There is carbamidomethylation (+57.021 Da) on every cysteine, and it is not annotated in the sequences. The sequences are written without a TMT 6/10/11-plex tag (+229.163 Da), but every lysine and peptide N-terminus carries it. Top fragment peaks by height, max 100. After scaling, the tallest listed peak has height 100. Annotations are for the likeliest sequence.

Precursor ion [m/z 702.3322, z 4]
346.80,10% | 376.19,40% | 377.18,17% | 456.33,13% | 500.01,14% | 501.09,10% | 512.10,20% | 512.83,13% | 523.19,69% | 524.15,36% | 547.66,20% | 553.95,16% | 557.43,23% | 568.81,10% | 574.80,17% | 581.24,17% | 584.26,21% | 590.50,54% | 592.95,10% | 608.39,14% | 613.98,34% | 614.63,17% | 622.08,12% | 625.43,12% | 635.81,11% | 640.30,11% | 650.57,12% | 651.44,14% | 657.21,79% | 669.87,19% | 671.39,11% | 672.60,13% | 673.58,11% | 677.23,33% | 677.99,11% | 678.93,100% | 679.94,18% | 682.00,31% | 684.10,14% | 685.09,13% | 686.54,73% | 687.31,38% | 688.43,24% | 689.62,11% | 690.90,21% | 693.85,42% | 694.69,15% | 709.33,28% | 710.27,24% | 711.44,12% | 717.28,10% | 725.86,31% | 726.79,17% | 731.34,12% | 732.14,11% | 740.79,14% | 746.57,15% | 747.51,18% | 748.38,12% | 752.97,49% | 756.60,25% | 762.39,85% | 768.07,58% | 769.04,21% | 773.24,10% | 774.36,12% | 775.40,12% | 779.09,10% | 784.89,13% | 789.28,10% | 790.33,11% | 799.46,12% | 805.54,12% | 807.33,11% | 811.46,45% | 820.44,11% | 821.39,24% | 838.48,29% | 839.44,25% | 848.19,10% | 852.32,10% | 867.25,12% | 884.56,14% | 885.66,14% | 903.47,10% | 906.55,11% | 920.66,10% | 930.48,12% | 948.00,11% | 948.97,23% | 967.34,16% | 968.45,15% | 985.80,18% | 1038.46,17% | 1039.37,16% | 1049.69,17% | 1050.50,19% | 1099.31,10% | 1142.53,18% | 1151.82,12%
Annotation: {"y1 +K": 376.19, "y2 +F": 523.19, "y3 +W": 709.33, "y5 +EE": 967.34, "y6 +A": 1038.46, "y9^2 +M[+15.9949]HQ": 725.86, "b5": 774.36, "b6^2 +H": 456.33, "b10^2": 678.93, "b13^3 +M[+15.9949]HQ": 590.50, "b14^3 +A": 613.98, "b15^3 +E": 657.21, "b17^2 +EW": 1142.53}
Peptide call: SQLESHSDQN[+0.9840]M[+15.9949]HQAEEWFK
Estimated confidence: very low
Lower-ranked matches: SQLESHSDQ[+0.9840]NM[+15.9949]HQAEEWFK, very low; SQ[+0.9840]LESHSDQNM[+15.9949]HQAEEWFK, very low; SQLESHSDQNM[+15.9949]HQ[+0.9840]AEEWFK, very low
Localization is not certain.
Protein match: Neurofilament medium polypeptide (NEFM, P07197); Position in protein: 275-293; Taxon: Homo sapiens; Measured neutral mass: 2805.300 Da

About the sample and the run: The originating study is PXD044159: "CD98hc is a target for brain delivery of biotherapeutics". The sample derives from Homo sapiens. Proteins were digested with trypsin. MS/MS on Orbitrap Fusion, fragmentation by CID. Fragments were measured at unit resolution, so match them within 0.5 m/z.